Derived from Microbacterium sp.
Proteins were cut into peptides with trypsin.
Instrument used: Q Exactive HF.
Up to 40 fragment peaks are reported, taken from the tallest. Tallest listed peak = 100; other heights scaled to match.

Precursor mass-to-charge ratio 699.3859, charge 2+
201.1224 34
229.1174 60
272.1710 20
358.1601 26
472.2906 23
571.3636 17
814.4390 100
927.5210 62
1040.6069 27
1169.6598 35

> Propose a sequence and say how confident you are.
1. VEELLDQVSLPR (prob. 99%)

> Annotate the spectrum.
y2	272.1710
y4	472.2906
y7	814.4390
y8	927.5210
y9	1040.6069
y10	1169.6598
b2	229.1174
b3	358.1601
a2	201.1224

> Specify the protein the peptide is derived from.
ABC transporter ATP-binding protein (NMQ05_11845, A0ACD4B2I8, Microbacterium maritypicum), residues 423 to 434.

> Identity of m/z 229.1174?
The peak at m/z 229.1174 comes from b2, that is, the first 2 residues (VE), charge 1+.